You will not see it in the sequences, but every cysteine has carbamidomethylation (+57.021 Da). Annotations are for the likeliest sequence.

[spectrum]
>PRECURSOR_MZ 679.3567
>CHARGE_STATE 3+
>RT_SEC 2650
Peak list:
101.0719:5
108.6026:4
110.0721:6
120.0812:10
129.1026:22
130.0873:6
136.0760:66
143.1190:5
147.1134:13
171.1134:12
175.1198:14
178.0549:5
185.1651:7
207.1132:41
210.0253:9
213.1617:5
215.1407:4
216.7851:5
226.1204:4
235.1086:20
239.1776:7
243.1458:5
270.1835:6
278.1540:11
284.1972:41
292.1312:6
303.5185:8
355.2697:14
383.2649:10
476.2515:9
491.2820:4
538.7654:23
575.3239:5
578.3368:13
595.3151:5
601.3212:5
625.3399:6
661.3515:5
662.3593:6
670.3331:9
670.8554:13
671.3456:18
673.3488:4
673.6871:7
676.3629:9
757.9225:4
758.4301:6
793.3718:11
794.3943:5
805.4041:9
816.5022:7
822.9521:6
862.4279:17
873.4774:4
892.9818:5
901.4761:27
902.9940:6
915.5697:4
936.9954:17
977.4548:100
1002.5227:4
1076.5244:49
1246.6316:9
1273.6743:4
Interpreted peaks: [(147.1134, "y(1)"), (278.1540, "y(2)"), (491.2820, "y(8)++"), (757.9225, "y(12)++"), (901.4761, "y(15)++"), (601.3212, "y(15)+++"), (936.9954, "y(16)++"), (235.1086, "b(2)"), (292.1312, "b(3)"), (129.1026, "y(1)-H2O"), (130.0873, "y(1)-NH3"), (207.1132, "a(2)"), (673.3488, "precursor-H2O+++"), (673.6871, "precursor-NH3+++"), (136.0760, "imm Y"), (758.4301, "y(12)++ iso1")]
ID: YAGTEIKYEGKEYLIMK
Confidence: secure
PTMs: none
Formula: C94H146N20O28S
Monoisotopic mass: 2035.0336 Da
Share of listed intensity explained: 32%
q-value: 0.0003
Observed mass: 2035.048 Da
Stretches of unproven order: T4-E5, I6-E9, G10-I15

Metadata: The biological material was derived from Cohnella sp. Experimental condition: strain: 56 VKM B-36720; genome: JAZDQE000000000; material: culture supernatant (secretome); extract: in-gel tryptic digest. Protein cleavage by trypsin. MS2 spectra: HCD, acquired on Q Exactive HF.